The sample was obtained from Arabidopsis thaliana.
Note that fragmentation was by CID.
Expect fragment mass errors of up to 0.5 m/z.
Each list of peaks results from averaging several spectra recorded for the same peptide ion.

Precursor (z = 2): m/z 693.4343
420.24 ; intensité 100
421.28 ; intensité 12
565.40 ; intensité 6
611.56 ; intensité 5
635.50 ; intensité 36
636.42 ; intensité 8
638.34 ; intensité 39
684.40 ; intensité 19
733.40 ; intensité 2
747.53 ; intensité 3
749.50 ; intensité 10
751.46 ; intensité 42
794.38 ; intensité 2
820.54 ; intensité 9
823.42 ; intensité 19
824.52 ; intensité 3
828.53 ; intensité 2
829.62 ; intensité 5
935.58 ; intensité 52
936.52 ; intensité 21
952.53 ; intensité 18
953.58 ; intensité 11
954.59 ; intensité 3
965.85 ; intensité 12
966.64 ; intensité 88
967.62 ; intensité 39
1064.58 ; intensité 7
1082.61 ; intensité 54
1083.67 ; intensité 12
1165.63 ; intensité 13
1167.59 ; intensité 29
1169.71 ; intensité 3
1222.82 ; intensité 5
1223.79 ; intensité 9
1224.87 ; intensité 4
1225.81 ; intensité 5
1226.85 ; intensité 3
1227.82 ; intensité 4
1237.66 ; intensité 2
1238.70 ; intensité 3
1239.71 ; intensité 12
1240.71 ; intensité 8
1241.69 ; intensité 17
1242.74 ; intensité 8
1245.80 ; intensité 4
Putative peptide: [iTRAQ8plex]-DFALALK[iTRAQ8plex]
Posterior probability: 50%
Lower-ranked matches: [iTRAQ8plex]-DAFLLAK[iTRAQ8plex] (prob. 20%); another sequence or form (prob. 30%)
Different peptides fit this precursor.
Peak annotations, assuming the first:
635.50,y3
966.64,y6
420.24,b1
638.34,b3
751.46,b4
935.58,b6
733.40,b4-H2O
684.40,p-H2O(2+)
421.28,b1 isotope
636.42,y3 isotope
936.52,b6 isotope
967.62,y6 isotope